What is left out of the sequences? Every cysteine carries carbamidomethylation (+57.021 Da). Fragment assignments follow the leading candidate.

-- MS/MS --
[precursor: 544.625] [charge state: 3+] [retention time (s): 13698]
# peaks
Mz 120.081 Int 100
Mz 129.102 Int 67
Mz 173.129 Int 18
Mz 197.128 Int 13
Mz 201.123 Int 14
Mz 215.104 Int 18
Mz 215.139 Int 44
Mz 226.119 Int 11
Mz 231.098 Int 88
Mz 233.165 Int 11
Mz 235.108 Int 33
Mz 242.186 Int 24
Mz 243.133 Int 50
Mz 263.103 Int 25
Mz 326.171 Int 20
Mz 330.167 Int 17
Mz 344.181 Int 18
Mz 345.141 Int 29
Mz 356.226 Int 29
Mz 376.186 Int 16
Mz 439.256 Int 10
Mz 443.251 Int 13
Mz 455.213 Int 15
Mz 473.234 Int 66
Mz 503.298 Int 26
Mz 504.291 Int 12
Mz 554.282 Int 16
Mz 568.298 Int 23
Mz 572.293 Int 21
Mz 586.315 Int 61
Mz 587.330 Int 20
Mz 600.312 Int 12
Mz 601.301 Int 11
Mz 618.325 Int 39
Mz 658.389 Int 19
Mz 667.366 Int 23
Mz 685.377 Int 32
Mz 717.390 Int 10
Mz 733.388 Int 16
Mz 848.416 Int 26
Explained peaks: 231.098 (y2 +PD); 345.141 (y3 +N); 473.234 (y4 +K); 733.388 (y6 +FL); 848.416 (y7 +D); 243.133 (b2 +LE); 685.377 (b6); 439.256 (b4-H2O); 568.298 (b5-H2O); 667.366 (b6-H2O); 215.139 (a2); 215.104 (internal VD); 235.108 (internal DF-CO); 242.186 (internal LK); 263.103 (internal DF); 326.171 (internal ELT-H2O); 330.167 (internal TEV); 344.181 (internal ELT); 356.226 (internal LKN); 376.186 (internal DFL); 443.251 (internal LTEV); 503.298 (internal FLKN); 120.081 (imm F)
Leading candidate: LELTEVVDFLKNPD [high, 95%]
Mods: none | Bond coverage: 7 of 13 | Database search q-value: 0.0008 | Precursor neutral mass: 1630.853 Da

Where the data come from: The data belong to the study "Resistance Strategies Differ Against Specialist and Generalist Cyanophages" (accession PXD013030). Sample details: organism: Synechococcus; treatment: cyanophage infection. Enzymatic digestion was performed using trypsin. Instrument = Q Exactive; fragmentation = HCD.